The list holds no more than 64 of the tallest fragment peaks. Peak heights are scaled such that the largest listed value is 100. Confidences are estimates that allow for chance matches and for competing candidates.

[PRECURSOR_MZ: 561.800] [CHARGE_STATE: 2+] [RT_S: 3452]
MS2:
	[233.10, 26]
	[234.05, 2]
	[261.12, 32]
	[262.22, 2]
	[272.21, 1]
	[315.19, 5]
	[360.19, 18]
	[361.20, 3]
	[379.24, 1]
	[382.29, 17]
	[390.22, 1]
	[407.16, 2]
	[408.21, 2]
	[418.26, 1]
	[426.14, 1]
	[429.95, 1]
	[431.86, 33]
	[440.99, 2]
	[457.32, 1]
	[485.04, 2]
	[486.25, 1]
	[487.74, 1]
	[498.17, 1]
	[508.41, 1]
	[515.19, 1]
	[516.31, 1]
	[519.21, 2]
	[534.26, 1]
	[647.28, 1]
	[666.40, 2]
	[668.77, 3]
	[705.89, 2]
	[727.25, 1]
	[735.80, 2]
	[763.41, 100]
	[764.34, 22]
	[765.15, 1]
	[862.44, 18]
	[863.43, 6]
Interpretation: FIVPFT[+27.9949]QSR 55% or FIVPFTQS[+27.9949]R 30% or something else 15%
Protein: Probable eukaryotic initiation factor 4A (TCDM_08391, V5ASE8) | Protein's organism: Trypanosoma cruzi
Explained peaks, assuming the first: 763.41 = y6 | 431.86 = y7^2 | 261.12 = b2 | 233.10 = a2 | 764.34 = y6 isotope | 360.19 = b3 | 862.44 = y7 | 382.29 = y6^2 | 863.43 = y7 isotope | 361.20 = b3 isotope | 666.40 = y5

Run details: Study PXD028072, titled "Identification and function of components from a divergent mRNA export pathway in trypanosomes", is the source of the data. Organism of origin: Trypanosoma cruzi Dm28c. Conditions of this sample: strain: Dm28c; treatment: pull-down bait TceIF4AIII. Digestion of the proteins employed trypsin. The peptides were measured on LTQ Orbitrap XL ETD. Fragment masses are of low resolution, good to about 0.5 m/z.